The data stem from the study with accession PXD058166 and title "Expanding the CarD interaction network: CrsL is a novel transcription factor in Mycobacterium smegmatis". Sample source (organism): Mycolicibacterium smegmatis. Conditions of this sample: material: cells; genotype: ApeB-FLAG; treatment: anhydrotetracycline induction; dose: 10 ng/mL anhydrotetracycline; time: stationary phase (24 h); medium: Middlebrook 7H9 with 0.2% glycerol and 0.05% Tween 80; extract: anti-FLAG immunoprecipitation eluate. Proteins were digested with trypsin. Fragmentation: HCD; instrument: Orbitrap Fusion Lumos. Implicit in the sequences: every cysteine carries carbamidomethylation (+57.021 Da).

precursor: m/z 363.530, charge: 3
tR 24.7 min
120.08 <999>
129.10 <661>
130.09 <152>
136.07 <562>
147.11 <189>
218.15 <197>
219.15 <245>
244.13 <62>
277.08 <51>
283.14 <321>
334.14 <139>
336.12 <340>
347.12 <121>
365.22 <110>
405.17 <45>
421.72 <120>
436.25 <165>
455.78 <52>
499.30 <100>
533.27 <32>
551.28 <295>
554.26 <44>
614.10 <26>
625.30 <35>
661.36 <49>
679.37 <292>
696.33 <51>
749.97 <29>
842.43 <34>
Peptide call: VFYKDAFAK 0.99
Modifications: none
Monoisotopic mass: 1087.5702 Da
Explained intensity: 80%
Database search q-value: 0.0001
Protein: Isocitrate dehydrogenase [NADP] (MSMEG_1654, A0QSZ3)
Residues: 275-283
Taxon: Mycolicibacterium smegmatis
Measured neutral mass: 1087.568 Da
Explained peaks:
- 120.08: F immonium
- 129.10: y1-H2O
- 130.09: y1-NH3
- 136.07: Y immonium
- 147.11: y1
- 218.15: y2
- 219.15: a2
- 244.13: int. KD
- 334.14: int. DAF
- 365.22: y3
- 405.17: int. DAFA
- 421.72: y7 2+
- 436.25: y4
- 533.27: y5-H2O
- 551.28: y5
- 554.26: int. FYKD
- 661.36: y6-H2O
- 679.37: y6
- 842.43: y7